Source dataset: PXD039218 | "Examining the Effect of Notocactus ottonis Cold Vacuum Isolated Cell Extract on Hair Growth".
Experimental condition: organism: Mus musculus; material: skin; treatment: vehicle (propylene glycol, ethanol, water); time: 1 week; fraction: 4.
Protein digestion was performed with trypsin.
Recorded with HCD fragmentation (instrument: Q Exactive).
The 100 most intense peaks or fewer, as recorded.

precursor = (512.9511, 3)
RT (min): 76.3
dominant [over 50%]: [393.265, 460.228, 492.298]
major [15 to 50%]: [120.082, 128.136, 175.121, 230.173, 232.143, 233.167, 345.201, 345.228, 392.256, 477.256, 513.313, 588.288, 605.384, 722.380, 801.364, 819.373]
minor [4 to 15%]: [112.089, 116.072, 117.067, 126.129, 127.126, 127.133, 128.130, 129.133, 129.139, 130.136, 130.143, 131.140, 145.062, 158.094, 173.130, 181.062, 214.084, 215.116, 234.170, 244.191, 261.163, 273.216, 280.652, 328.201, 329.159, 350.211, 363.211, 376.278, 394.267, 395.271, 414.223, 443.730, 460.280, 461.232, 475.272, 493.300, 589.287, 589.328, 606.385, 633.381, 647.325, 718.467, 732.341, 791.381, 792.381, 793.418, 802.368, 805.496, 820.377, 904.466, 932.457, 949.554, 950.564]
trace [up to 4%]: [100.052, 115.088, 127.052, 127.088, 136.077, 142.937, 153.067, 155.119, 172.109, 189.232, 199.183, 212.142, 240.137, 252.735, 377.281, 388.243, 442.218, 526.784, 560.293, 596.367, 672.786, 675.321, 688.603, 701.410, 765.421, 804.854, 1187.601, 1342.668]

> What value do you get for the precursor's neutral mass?
Take the m/z, subtract 1.00728, multiply what remains by 3, and you get 1535.831 Da.

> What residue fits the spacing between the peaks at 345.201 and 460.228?
Gap 115.027: asparagine (N) with deamidation, residue mass 115.027.

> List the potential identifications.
{"[TMT6plex]-DN[Deamidated]QSGSLLFIGR": "firm, 99%"}

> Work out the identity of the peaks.
* 175.121 = y1
* 232.143 = y2
* 345.228 = y3
* 492.298 = y4
* 605.384 = y5
* 718.467 = y6
* 805.496 = y7
* 949.554 = y9
* 345.201 = b1
* 460.228 = b2
* 588.288 = b3
* 675.321 = b4
* 732.341 = b5
* 819.373 = b6
* 932.457 = b7
* 158.094 = y1-NH3
* 215.116 = y2-NH3
* 328.201 = y3-NH3
* 442.218 = b2-H2O
* 801.364 = b6-H2O
* 560.293 = a3
* 647.325 = a4
* 791.381 = a6
* 904.466 = a7
* 117.067 = internal SG-CO
* 127.052 = internal SG-H2O
* 145.062 = internal SG
* 233.167 = internal LF-CO
* 261.163 = internal LF
* 112.089 = imm(R-NH3)
* 120.082 = imm(F)
* 230.173 = tag ion
* 126.129 = reporter
* 127.126 = reporter
* 127.133 = reporter
* 128.130 = reporter
* 128.136 = reporter
* 129.133 = reporter
* 129.139 = reporter
* 130.136 = reporter
* 130.143 = reporter
* 131.140 = reporter
* 234.170 = internal LF-CO isotope
* 461.232 = b2 isotope
* 493.300 = y4 isotope
* 589.287 = b3 isotope
* 606.385 = y5 isotope
* 792.381 = a6 isotope
* 802.368 = b6-H2O isotope
* 820.377 = b6 isotope
* 950.564 = y9 isotope

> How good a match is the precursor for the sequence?
m/z (calc) = 512.9455; error = +10.9 ppm.

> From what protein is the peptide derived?
Serpin H1 (Serpinh1, P19324, Mus musculus), residues 393 to 404.

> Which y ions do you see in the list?
y1, y2, y3, y4, y5, y6, y7 and y9.

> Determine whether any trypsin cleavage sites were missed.
It has none.